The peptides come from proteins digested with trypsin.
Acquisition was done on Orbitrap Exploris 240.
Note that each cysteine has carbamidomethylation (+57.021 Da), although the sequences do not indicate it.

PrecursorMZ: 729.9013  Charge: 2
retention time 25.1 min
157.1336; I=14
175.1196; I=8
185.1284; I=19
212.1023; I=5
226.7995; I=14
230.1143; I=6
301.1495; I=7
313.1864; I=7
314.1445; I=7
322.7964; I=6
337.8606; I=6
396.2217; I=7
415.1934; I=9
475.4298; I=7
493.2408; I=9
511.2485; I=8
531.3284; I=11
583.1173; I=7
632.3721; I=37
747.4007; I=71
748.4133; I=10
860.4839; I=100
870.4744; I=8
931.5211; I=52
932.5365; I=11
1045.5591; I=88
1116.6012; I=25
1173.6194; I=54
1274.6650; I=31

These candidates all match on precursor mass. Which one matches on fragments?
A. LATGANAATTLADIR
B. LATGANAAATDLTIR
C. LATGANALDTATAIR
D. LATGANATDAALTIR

Candidate C, LATGANALDTATAIR. How many b and y ions does each candidate match? 8 for A, 8 for B, 11 for C and 8 for D.

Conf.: 0.99
Interpreted peaks: y1 = 175.1196 | y5 = 531.3284 | y6 = 632.3721 | y7 = 747.4007 | y8 = 860.4839 | y9 = 931.5211 | y10 = 1045.5591 | y11 = 1116.6012 | y12 = 1173.6194 | y13 = 1274.6650 | b2 = 185.1284 | b5-H2O = 396.2217 | b6-NH3 = 511.2485 | a2 = 157.1336 | internal ATG-H2O = 212.1023 | internal ATG = 230.1143 | internal ATGA = 301.1495 | internal GANA = 314.1445